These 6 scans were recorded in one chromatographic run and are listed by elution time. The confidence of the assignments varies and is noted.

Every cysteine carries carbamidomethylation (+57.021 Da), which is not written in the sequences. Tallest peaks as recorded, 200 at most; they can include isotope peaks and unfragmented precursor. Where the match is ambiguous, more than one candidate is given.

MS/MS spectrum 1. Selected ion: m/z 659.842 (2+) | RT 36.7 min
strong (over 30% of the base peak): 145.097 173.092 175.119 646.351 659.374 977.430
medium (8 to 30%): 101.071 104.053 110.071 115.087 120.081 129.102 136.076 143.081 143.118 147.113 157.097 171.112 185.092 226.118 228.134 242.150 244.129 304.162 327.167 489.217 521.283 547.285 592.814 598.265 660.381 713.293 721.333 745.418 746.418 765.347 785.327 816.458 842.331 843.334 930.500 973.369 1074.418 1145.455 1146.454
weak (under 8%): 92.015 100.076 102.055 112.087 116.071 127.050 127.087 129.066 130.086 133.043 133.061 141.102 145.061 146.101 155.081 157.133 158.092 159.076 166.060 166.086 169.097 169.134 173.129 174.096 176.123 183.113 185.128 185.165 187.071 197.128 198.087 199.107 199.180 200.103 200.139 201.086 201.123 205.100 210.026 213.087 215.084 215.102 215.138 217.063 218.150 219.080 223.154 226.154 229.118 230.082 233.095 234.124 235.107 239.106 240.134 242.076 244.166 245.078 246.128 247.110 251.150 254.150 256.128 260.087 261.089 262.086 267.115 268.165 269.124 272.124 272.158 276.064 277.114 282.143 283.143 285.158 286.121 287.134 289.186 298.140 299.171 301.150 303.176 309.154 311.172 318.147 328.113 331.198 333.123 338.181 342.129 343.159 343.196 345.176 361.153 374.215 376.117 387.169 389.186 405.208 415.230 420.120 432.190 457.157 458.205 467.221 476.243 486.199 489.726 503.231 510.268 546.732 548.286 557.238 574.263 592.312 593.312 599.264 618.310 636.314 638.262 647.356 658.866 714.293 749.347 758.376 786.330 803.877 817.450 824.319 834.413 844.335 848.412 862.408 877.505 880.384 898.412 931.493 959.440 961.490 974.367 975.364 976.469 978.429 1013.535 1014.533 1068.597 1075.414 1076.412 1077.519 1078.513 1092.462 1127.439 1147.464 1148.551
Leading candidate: AVTAQVMEAEAAK
Chance of being right: 50%
Other possibilities: none of these (50%)
Identified fragments: 101.071 [Imm-Q] | 102.055 [Imm-E] | 104.053 [Imm-M] | 129.102 [y1-H2O] | 130.086 [y1-NH3] | 143.118 [a2] | 147.113 [y1] | 171.112 [b2] | 200.139 [y2-H2O] | 201.123 [y2-NH3] | 218.150 [y2] | 244.166 [a3] | 254.150 [b3-H2O] | 272.158 [b3] | 289.186 [y3] | 301.150 [y6-NH3²⁺] | 343.196 [b4] | 618.310 [y6] | 749.347 [y7] | 848.412 [y8] | 959.440 [y9-NH3] | 976.469 [y9] | 1148.551 [y11]

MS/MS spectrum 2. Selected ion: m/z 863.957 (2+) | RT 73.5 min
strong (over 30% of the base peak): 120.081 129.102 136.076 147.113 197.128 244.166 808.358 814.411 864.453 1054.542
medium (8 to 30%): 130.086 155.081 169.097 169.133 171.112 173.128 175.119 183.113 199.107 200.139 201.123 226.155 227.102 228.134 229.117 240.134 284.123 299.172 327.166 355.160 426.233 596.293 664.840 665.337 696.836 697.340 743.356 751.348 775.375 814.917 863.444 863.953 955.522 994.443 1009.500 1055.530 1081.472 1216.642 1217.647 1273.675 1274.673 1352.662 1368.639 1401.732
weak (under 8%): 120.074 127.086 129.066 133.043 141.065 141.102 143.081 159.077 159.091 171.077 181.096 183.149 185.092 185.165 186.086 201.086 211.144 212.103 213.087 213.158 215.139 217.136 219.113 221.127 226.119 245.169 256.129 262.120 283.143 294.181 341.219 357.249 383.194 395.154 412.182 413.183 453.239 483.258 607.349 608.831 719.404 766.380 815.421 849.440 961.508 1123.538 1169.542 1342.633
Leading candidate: no confident match

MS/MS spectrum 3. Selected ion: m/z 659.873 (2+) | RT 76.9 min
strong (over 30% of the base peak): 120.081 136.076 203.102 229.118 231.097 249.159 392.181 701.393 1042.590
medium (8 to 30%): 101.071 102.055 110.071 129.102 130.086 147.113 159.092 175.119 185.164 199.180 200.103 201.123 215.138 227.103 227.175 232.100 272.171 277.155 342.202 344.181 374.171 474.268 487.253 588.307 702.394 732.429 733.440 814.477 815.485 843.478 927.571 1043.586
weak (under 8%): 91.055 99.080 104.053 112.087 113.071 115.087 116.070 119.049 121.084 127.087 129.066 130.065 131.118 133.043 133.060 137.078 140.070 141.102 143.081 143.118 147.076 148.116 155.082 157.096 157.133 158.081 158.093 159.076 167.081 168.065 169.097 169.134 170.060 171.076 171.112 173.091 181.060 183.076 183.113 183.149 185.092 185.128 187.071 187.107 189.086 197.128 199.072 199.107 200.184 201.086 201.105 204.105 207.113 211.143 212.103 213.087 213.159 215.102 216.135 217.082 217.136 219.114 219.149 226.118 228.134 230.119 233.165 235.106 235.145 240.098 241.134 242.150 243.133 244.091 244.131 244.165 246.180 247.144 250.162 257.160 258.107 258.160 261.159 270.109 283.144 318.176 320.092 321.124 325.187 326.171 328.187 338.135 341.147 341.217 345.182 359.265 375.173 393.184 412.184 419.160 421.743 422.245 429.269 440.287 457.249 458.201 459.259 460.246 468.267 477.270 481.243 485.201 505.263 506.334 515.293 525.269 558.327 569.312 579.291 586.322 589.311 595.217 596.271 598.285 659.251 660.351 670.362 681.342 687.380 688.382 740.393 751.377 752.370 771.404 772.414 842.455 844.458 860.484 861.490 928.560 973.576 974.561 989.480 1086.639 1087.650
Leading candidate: no reliable match

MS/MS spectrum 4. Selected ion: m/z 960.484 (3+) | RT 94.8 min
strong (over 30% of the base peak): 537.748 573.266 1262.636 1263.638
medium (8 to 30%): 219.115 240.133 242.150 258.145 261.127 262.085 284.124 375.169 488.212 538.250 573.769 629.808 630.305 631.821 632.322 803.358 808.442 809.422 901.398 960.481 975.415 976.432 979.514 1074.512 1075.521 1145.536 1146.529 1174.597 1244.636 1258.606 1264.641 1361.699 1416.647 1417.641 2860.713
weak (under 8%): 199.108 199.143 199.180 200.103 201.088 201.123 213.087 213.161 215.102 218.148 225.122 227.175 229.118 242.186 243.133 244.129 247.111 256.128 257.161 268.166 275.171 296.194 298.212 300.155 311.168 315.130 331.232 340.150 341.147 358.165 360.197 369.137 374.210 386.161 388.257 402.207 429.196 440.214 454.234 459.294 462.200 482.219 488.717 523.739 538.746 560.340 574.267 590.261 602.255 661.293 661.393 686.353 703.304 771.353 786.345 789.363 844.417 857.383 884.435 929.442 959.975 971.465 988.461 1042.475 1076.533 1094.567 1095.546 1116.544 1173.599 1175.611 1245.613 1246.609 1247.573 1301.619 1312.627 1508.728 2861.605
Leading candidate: NM[Oxidation]ISGAAQADVALLM[Oxidation]VPADGNFTTAIQK
Chance of being right: 98%
Other possibilities: -
Modified residues: oxidation on M2 and oxidation on M15; Chemical formula: C123H203N33O42S2
Identified fragments: 199.180 [int(LL-CO)] | 200.103 [int(AQ)] | 201.123 [int(IS)] | 215.102 [int(DV)] | 219.115 [int(M[Oxidation]V-CO)] | 227.175 [int(LL)] | 242.150 [int(IQ)] | 247.111 [int(M[Oxidation]V)] | 257.161 [y2-H2O] | 258.145 [y2-NH3] | 261.127 [int(M[Oxidation]I)] | 262.085 [b2] | 268.166 [int(VPA)] | 275.171 [y2] | 284.124 [int(PAD)] | 298.212 [int(ALL)] | 315.130 [int(QAD)] | 341.147 [int(PADG)] | 360.197 [int(LM[Oxidation]V)] | 374.210 [int(LLM[Oxidation])] | 375.169 [b3] | 388.257 [y3] | 459.294 [y4] | 462.200 [b4] | 560.340 [y5] | 590.261 [b6] | 602.255 [int(PADGNF)] | 631.821 [y12²⁺] | 632.322 [y12²⁺ 13C] | 661.293 [b7] | 661.393 [y6] | 771.353 [b8-H2O] | 789.363 [b8] | 808.442 [y7] | 960.481 [parent³⁺] | 975.415 [b10] | 979.514 [y9] | 1094.567 [y10] | 1145.536 [b12] | 1244.636 [y12-H2O] | 1245.613 [y12-NH3] | 1246.609 [y12-NH3 13C] | 1258.606 [b13] | 1262.636 [y12] | 1263.638 [y12 13C] | 1264.641 [y12 13C2] | 1361.699 [y13] | 1508.728 [y14]

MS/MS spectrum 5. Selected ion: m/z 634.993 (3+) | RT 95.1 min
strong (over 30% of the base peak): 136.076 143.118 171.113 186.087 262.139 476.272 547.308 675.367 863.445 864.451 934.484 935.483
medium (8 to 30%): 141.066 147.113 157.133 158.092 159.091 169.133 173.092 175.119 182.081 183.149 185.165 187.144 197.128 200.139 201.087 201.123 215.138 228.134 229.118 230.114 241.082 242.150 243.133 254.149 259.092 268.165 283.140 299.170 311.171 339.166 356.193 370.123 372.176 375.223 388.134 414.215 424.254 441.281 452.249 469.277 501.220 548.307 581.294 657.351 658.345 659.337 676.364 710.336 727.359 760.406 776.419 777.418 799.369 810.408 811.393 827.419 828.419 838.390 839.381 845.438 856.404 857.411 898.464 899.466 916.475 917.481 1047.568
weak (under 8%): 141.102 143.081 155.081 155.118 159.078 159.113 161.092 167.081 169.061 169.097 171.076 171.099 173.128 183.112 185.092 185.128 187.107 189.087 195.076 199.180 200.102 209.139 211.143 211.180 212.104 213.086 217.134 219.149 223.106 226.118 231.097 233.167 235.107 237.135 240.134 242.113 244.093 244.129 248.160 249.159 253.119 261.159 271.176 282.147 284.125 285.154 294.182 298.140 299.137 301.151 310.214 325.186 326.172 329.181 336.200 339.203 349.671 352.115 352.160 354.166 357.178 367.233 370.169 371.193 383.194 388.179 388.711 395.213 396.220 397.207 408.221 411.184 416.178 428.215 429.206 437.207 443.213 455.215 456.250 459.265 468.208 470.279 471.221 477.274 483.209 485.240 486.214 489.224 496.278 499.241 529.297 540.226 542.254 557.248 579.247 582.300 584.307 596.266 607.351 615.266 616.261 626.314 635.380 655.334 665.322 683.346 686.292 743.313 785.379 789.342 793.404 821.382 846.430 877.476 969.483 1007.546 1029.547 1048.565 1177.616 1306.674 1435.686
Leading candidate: not identified

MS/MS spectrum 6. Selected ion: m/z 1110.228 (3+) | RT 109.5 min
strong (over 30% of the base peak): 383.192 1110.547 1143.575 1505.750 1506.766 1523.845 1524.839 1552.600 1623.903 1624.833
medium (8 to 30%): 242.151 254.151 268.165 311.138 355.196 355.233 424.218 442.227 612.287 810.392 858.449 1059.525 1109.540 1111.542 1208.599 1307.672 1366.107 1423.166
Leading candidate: no reliable match

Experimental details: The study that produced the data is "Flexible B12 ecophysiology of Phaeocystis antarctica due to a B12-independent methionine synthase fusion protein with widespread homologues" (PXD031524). The sample was sourced from Phaeocystis antarctica. The enzyme used for digestion was trypsin. Recorded on Q Exactive.